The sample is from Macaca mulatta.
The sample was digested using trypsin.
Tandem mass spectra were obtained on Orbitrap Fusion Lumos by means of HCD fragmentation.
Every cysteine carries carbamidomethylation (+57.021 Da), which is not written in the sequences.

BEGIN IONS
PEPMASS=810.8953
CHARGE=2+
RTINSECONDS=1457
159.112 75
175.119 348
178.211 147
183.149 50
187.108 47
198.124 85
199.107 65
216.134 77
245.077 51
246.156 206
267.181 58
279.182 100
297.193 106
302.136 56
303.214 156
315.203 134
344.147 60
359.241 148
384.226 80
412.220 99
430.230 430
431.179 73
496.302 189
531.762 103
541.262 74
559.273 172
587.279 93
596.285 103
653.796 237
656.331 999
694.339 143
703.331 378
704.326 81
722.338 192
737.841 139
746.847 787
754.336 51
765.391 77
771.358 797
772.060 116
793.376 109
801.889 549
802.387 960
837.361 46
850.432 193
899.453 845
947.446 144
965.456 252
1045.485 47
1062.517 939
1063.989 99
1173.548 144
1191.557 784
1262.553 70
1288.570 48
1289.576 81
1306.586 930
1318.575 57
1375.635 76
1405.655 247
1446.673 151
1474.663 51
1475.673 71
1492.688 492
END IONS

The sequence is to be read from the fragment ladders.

The precursor appears at m/z 810.8953 with charge 2+; its neutral mass is 1619.776 Da.

We read the y series from the C-terminus, starting from water plus a proton (19.018):
y1 175.119: +156.101 = R
y2 246.156: +71.037 = A
y3 359.241: +113.085 = L/I
y4 496.302: +137.061 = H
y5 656.331: +160.029 = C(+57.02)
y6 771.358: +115.027 = D
y7 899.453: +128.095 = K
y8 1062.517: +163.064 = Y
y9 1191.557: +129.040 = E
y10 1306.586: +115.029 = D
y11 1405.655: +99.069 = V
y12 1492.688: +87.033 = S
Delta (MH+ - last y): 128.10 = K

We read the b series from the N-terminus, starting from a proton (1.007):
b2 216.134: +215.127 = a gap (could be K + S, in either order)
b3 315.203: +99.069 = V
b4 430.230: +115.027 = D
b5 559.273: +129.043 = E
b6 722.338: +163.065 = Y
b7 850.432: +128.094 = K
b8 965.456: +115.024 = D
b10 1262.553: +297.097 = a gap (could be C(+57.02) + H, in either order)
b11 1375.635: +113.082 = L/I
b12 1446.673: +71.038 = A
End of the b ladder to MH+ - H2O: 156.10 = R

The sequence assigned to this spectrum is KSVDEYKDCHLAR, and its computed mass is 1619.773 Da. These steps cannot tell L from I.

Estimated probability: 0.99
Peak assignments: int SV-CO 159.112; y1 175.119; int SV 187.108; b2-H2O 198.124; b2-NH3 199.107; b2 216.134; int DE 245.077; y2 246.156; b3-H2O 297.193; int SVD 302.136; b3 315.203; int VDE 344.147; y3 359.241; b4-H2O 412.220; b4 430.230; int SVDE 431.179; y4 496.302; y8 2+ 531.762; b5-H2O 541.262; b5 559.273; y9-H2O 2+ 587.279; y9 2+ 596.285; y10 2+ 653.796; y5 656.331; a6 694.339; y11 2+ 703.331; b6-H2O 704.326; b6 722.338; y12-H2O 2+ 737.841; y12 2+ 746.847; y6-NH3 754.336; y6 771.358; parent-H2O 2+ 801.889; parent-NH3 2+ 802.387; b7 850.432; y7 899.453; b8-H2O 947.446; b8 965.456; y8-NH3 1045.485; y8 1062.517; y9-H2O 1173.548; y9 1191.557; b10 1262.553; y10-H2O 1288.570; y10 1306.586; b11 1375.635; y11 1405.655; b12 1446.673; y12-NH3 1475.673; y12 1492.688